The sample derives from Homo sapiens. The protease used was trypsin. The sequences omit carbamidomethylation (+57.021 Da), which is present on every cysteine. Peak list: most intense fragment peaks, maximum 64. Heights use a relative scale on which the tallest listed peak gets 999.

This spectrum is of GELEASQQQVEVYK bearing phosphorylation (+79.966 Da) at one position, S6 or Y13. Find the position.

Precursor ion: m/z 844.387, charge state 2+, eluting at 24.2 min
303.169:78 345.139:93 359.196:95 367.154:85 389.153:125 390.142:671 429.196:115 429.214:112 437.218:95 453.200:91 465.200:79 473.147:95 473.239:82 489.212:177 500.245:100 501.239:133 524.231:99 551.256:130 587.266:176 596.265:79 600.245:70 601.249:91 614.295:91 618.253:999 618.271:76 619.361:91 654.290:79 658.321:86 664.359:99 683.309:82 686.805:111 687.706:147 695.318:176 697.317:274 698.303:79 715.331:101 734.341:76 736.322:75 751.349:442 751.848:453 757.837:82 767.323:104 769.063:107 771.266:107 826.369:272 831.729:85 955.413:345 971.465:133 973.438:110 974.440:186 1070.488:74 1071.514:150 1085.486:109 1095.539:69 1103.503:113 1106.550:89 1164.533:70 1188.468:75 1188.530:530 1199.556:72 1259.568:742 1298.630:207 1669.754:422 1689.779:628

Judged by y2 at 390.142, y4 at 618.253 and b12 at 1298.630, the fit is to Y13 and not to S6. The modified site is Y13, giving GELEASQQQVEVY[Phospho]K.

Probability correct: 99%
Peak assignments: {"y2": 390.14, "y3": 489.21, "y4": 618.25, "y7": 973.44, "y8 2+": 551.26, "y9": 1188.53, "y10": 1259.57, "y12 2+": 751.35, "b4": 429.20, "b6": 587.27, "b7": 715.33, "b11": 1199.56, "b12": 1298.63, "y4-H2O": 600.25, "b7-H2O": 697.32, "b7-NH3": 698.30, "y12 2+ 13C": 751.85}